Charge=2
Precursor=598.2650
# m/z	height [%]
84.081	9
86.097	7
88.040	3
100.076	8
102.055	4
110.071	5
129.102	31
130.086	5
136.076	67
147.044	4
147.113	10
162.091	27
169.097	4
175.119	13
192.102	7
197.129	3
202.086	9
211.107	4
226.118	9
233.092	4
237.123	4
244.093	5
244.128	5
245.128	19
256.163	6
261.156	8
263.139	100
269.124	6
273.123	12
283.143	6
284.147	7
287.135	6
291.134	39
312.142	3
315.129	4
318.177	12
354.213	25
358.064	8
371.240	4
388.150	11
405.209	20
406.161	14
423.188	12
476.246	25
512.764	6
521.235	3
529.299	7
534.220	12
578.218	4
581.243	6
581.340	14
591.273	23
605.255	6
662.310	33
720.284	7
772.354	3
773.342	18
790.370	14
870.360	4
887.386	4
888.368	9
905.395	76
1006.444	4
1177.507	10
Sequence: (+26)-YTDQADASGNK
P(correct): 85%
Modified residues: an acetaldehyde adduct on the N-terminus
Theoretical neutral mass: 1194.5153 Da
Protein's organism: Nitrososphaera viennensis
Order taken from the database: none
Ions assigned: 147.113 -> y1, 261.156 -> y2, 318.177 -> y3, 405.209 -> y4, 476.246 -> y5, 591.273 -> y6, 662.310 -> y7, 790.370 -> y8, 905.395 -> y9, 1006.444 -> y10, 291.134 -> b2, 406.161 -> b3, 534.220 -> b4, 605.255 -> b5, 720.284 -> b6, 129.102 -> y1-H2O, 130.086 -> y1-NH3, 244.128 -> y2-NH3, 287.135 -> y6-H2O++, 772.354 -> y8-H2O, 773.342 -> y8-NH3, 887.386 -> y9-H2O, 888.368 -> y9-NH3, 273.123 -> b2-H2O, 388.150 -> b3-H2O, 162.091 -> a1, 263.139 -> a2, 244.093 -> int(DQ), 315.129 -> int(DQA), 84.081 -> Imm-K-NH3, 88.040 -> Imm-D, 136.076 -> Imm-Y

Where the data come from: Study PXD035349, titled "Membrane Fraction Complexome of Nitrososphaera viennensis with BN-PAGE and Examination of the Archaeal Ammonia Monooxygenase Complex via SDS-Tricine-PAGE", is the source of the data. Sample from Nitrososphaera viennensis EN76. Cleaved with trypsin. These spectra were measured on Q Exactive HF. Fragments with a clear isotope pattern were recalculated as singly charged ions.